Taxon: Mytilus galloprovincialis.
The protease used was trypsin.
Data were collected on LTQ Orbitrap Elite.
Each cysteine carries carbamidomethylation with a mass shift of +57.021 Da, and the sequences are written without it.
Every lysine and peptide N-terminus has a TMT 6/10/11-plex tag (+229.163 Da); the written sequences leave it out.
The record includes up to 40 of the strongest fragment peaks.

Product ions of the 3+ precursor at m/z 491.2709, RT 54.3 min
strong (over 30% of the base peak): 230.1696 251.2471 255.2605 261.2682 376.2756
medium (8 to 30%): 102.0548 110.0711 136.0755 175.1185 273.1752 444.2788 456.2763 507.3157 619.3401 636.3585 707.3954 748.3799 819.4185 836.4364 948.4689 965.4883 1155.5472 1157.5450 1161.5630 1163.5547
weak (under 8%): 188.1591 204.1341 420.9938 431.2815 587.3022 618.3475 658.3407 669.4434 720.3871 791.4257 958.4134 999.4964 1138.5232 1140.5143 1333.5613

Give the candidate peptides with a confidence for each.
SRYEAEMK [very strong]

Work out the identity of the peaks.
230.1696,cleaved tag
376.2756,y_1
748.3799,b_4-NH3
507.3157,y_2
619.3401,b_3-NH3
136.0755,immonium Y
456.2763,b_2-NH3
102.0548,immonium E
965.4883,b_6
707.3954,y_4
819.4185,b_5-NH3
948.4689,b_6-NH3
999.4964,y_6
618.3475,y_3-H2O

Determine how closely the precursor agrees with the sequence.
By calculation the m/z is 491.2708, which means an error of +0.2 ppm.